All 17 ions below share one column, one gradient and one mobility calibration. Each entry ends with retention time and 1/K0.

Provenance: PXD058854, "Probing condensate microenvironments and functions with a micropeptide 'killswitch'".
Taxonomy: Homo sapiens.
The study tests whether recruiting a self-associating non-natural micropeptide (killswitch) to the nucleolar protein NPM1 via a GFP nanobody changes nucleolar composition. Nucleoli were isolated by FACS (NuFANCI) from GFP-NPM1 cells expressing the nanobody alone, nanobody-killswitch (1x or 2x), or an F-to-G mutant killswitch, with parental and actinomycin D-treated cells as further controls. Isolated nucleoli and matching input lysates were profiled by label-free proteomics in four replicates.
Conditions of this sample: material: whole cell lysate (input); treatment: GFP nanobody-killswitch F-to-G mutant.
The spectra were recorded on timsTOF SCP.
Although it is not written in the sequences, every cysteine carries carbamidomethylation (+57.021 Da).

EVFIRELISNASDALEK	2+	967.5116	52.9	1.209
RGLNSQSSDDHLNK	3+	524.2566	11.3	0.829
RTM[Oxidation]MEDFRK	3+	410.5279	17.3	0.712
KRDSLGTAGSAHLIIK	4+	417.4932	22.0	0.757
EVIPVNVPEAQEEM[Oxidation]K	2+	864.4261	37.5	1.071
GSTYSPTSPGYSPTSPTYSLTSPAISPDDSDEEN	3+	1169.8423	41.6	1.102
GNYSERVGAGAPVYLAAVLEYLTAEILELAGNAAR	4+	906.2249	66.2	1.187
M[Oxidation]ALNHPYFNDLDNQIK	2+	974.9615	37.4	1.166
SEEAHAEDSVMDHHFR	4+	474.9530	18.7	0.746
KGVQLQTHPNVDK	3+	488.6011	14.7	0.796
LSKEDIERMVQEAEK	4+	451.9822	39.6	0.778
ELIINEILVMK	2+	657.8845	55.9	0.966
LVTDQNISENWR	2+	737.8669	30.4	0.995
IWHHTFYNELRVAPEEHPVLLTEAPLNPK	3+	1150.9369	41.6	1.203
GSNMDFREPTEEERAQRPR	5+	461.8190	17.9	0.769
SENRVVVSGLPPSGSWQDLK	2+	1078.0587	38.5	1.217
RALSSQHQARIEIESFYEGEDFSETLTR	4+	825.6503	40.8	0.926